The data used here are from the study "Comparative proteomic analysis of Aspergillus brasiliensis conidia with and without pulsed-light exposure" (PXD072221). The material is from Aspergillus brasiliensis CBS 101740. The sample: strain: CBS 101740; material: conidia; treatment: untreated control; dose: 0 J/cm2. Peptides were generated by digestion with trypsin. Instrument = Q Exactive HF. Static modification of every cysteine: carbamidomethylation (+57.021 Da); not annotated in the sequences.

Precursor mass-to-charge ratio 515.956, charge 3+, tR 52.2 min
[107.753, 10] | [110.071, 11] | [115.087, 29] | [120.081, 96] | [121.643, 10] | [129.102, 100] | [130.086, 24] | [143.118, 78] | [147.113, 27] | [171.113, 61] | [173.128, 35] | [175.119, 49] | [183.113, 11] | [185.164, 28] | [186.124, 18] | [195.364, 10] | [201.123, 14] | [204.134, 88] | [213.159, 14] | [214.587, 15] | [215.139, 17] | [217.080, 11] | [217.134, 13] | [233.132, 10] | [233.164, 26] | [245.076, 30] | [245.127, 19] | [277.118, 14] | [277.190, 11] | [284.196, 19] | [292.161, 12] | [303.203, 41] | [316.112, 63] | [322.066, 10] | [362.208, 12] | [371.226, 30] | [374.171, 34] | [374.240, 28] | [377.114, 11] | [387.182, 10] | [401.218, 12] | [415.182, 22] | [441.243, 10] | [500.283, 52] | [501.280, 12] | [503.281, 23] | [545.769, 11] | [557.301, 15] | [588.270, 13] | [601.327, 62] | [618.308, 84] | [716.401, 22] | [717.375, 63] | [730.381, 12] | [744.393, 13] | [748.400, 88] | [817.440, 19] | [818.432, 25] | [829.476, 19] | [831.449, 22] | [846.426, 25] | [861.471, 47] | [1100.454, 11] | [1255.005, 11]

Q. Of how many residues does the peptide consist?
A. 14 residues in total.

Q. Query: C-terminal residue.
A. Lysine, written K.

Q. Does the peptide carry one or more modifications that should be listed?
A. None.

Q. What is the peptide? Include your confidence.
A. IKITPFEVDEAVGK 99%

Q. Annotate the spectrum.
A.
120.081 Imm-F
129.102 y1-H2O
130.086 y1-NH3
147.113 y1
186.124 y2-H2O
204.134 y2
277.190 b5++
303.203 y3
316.112 int(DEA)
374.171 int(PFE)
374.240 y4
415.182 int(VDEA)
503.281 y5
545.769 y10++
588.270 int(PFEVD)
618.308 y6
717.375 y7
829.476 b7
846.426 y8
Apparently also in the isolation window: GILFTPVER, 2+, precursor 516.30. Ions: b2 171.113, y1 175.119, b3 284.196, y4 500.283, y5 601.327, y6 748.400